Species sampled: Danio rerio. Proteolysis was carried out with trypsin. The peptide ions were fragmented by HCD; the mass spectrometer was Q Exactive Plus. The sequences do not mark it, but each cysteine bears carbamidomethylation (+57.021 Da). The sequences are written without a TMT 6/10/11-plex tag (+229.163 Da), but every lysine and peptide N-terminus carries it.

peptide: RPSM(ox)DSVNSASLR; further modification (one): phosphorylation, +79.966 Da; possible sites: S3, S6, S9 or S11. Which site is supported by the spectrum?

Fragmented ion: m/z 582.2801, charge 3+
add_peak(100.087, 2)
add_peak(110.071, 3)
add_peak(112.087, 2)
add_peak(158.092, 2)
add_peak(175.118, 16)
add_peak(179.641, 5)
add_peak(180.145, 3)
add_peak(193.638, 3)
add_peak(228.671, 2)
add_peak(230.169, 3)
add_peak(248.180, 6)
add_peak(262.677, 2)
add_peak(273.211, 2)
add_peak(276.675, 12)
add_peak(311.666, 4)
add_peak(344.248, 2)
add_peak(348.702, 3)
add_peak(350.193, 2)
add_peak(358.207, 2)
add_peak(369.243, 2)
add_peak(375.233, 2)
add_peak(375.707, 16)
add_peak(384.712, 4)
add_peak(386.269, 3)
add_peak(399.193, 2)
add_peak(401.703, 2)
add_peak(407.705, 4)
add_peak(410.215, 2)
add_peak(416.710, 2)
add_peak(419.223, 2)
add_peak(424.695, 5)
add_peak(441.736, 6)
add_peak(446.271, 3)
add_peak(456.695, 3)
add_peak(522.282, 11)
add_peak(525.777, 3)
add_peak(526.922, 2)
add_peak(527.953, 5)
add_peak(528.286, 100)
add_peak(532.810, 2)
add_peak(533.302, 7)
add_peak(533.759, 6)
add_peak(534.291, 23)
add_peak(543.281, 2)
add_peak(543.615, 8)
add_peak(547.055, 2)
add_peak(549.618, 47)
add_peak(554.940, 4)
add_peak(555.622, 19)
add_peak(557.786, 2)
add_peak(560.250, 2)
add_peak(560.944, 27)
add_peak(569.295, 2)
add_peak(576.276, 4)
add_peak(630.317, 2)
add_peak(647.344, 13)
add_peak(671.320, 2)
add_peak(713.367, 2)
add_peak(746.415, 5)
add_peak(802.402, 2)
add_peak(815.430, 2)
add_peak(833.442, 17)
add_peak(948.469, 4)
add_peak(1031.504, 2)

site: S3 | peptide: RPS(ph)M(ox)DSVNSASLR. Fits S3, not S6: b5(2+) at 456.695, y8 at 833.442 and y9 at 948.469. There is a fit between y5 at 533.302, y6 at 647.344 and y8 at 833.442 and S3, and none between y5 at 533.302, y6 at 647.344 and y8 at 833.442 and S9. Take y5 at 533.302, y6 at 647.344 and y8 at 833.442: this evidence fits S3 and not S11.

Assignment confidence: 99%
Peaks accounted for: R-NH3 immonium 112.09; y1-NH3 158.09; y1 175.12; b1(2+) 193.64; intact tag 230.17; b3-H3PO4(2+) 276.68; b4-H3PO4(2+) 350.19; y3-NH3 358.21; y3 375.23; b1 386.27; b5-H3PO4(2+) 407.71; y4 446.27; b5(2+) 456.70; y5 533.30; parent-H3PO4(3+) 549.62; parent-CH4SO(3+) 560.94; parent-H2O(3+) 576.28; y6-NH3 630.32; y6 647.34; y7 746.42; y8-H2O 815.43; y8 833.44; y9 948.47; y10-CH4SO 1031.50